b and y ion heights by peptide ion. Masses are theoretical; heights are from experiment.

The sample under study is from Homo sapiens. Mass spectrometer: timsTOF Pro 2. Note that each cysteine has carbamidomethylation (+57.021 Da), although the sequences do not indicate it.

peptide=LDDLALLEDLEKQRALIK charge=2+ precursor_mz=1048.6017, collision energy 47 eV
641.35 (70) <b(6)>
754.43 (84) <b(7)>
883.48 (100) <b(8)>
985.62 (94) <y(8)>
1213.73 (44) <y(10)>
1342.77 (57) <y(11)>
1652.89 (36) <b(14)>

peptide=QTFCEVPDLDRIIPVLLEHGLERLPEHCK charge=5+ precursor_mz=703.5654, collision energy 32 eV
307.14 (84) <y(2)>
377.18 (66) <b(3)>
444.20 (8) <y(3)>
537.21 (45) <b(4)>
619.82 (41) <y(10)^2>
670.30 (59) <y(5)>
688.35 (85) <y(11)^2>
737.85 (84) <b(12)^2>
752.87 (87) <y(12)^2>
765.32 (23) <b(6)>
783.38 (22) <y(6)>
794.40 (41) <b(13)^2>
809.41 (51) <y(13)^2>
842.92 (86) <b(14)^2>
865.95 (100) <y(14)^2>
949.00 (59) <b(16)^2>
964.01 (76) <y(16)^2>
977.40 (71) <b(8)>
1205.51 (6) <b(10)>

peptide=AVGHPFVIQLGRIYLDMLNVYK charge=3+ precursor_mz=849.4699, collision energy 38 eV
310.18 (39) <y(2)>
365.19 (54) <b(4)>
409.24 (52) <y(3)>
638.37 (54) <b(12)^2>
708.38 (5) <b(7)>
714.39 (28) <y(11)^2>
767.41 (48) <y(6)>
776.44 (79) <b(14)^2>
799.44 (23) <y(13)^2>
863.47 (39) <y(14)^2>
882.44 (40) <y(7)>
949.53 (46) <b(9)>
969.55 (41) <y(16)^2>
1012.56 (38) <b(18)^2>
1062.61 (31) <b(10)>
1069.58 (52) <b(19)^2>
1091.61 (100) <y(18)^2>
1119.12 (22) <b(20)^2>
1119.63 (35) <b(11)>
1158.59 (18) <y(9)>
1160.14 (29) <y(19)^2>

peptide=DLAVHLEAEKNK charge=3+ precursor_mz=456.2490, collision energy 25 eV
229.12 (51) <b(2)>
389.25 (36) <y(3)>
484.76 (49) <y(8)^2>
534.30 (60) <y(9)^2>
569.81 (100) <y(10)^2>
589.33 (30) <y(5)>
626.36 (52) <y(11)^2>
718.37 (33) <y(6)>
831.46 (37) <y(7)>
849.45 (34) <b(8)>

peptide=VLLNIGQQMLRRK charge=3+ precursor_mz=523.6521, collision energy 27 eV
213.16 (45) <b(2)>
440.29 (33) <b(4)>
508.79 (50) <y(8)^2>
565.33 (43) <y(9)^2>
622.36 (89) <y(10)^2>
678.90 (100) <y(11)^2>
735.44 (58) <y(12)^2>
1243.71 (21) <y(10)>

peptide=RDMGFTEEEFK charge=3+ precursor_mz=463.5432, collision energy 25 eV
391.68 (73) <y(6)^2>
403.18 (36) <b(3)>
423.22 (15) <y(3)>
460.20 (26) <b(4)>
552.27 (51) <y(4)>
607.27 (48) <b(5)>
681.31 (60) <y(5)>
708.31 (46) <b(6)>
782.36 (47) <y(6)>
837.36 (100) <b(7)>
986.45 (29) <y(8)>

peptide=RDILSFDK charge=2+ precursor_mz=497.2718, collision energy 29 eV
262.14 (98) <y(2)>
385.22 (6) <b(3)>
409.21 (78) <y(3)>
496.24 (100) <y(4)>
498.30 (48) <b(4)>
585.34 (69) <b(5)>
609.32 (72) <y(5)>
722.41 (64) <y(6)>
732.40 (48) <b(6)>
847.43 (71) <b(7)>

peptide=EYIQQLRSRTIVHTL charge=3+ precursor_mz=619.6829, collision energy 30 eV
293.11 (53) <b(2)>
587.82 (94) <b(9)^2>
598.37 (61) <y(10)^2>
662.40 (61) <y(11)^2>
694.89 (50) <b(11)^2>
726.43 (63) <y(12)^2>
744.42 (100) <b(12)^2>
782.97 (66) <y(13)^2>
812.95 (57) <b(13)^2>
864.50 (61) <y(14)^2>

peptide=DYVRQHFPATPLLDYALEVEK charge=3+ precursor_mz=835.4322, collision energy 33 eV
473.73 (18) <b(7)^2>
557.78 (100) <b(9)^2>
608.30 (58) <b(10)^2>
645.35 (81) <y(11)^2>
688.39 (62) <y(6)>
713.37 (56) <b(12)^2>
769.91 (72) <b(13)^2>
779.92 (27) <y(14)^2>
799.38 (44) <b(6)>
827.42 (74) <b(14)^2>
851.45 (66) <y(7)>
853.46 (43) <y(15)^2>
946.45 (49) <b(7)>
966.48 (29) <y(8)>
1001.02 (65) <b(17)^2>
1065.54 (53) <b(18)^2>
1079.56 (42) <y(9)>
1114.54 (35) <b(9)>
1115.07 (54) <b(19)^2>
1179.59 (63) <b(20)^2>
1215.59 (28) <b(10)>
1289.70 (29) <y(11)>
1558.84 (25) <y(14)>

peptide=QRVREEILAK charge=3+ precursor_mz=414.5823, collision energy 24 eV
218.15 (39) <y(2)>
331.23 (47) <y(3)>
399.71 (66) <b(6)^2>
456.26 (44) <b(7)^2>
512.80 (100) <b(8)^2>
548.32 (85) <b(9)^2>
557.34 (32) <y(9)^2>
669.38 (31) <b(5)>
702.40 (50) <y(6)>
798.42 (42) <b(6)>
1024.59 (38) <b(8)>

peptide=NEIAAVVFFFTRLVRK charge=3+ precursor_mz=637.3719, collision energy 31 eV
244.09 (84) <b(2)>
357.18 (100) <b(3)>
656.90 (63) <y(10)^2>
697.39 (49) <b(7)>
706.43 (72) <y(11)^2>
741.95 (85) <y(12)^2>
777.47 (45) <y(13)^2>
834.01 (91) <y(14)^2>
844.46 (6) <b(8)>
898.53 (41) <y(15)^2>

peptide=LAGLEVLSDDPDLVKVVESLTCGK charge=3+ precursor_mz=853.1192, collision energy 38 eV
242.15 (67) <b(3)>
484.28 (34) <b(5)>
583.34 (88) <b(6)>
696.43 (34) <b(7)>
772.92 (57) <y(14)^2>
794.37 (43) <y(7)>
830.43 (76) <y(15)^2>
832.96 (100) <b(16)^2>
887.95 (78) <y(16)^2>
893.44 (61) <y(8)>
898.49 (55) <b(9)>
931.46 (74) <y(17)^2>
947.01 (60) <b(18)^2>
988.01 (56) <y(18)^2>
992.51 (51) <y(9)>
1013.51 (43) <b(10)>
1037.54 (99) <y(19)^2>
1102.06 (77) <y(20)^2>
1158.60 (90) <y(21)^2>

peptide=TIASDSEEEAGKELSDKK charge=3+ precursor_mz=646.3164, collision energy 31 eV
390.23 (47) <y(3)>
617.32 (36) <y(11)^2>
719.39 (23) <y(6)>
725.36 (66) <y(13)^2>
782.87 (36) <y(14)^2>
826.39 (48) <y(15)^2>
861.91 (100) <y(16)^2>
904.51 (16) <y(8)>
918.45 (57) <y(17)^2>
975.55 (19) <y(9)>
1233.63 (17) <y(11)>
1362.67 (22) <y(12)>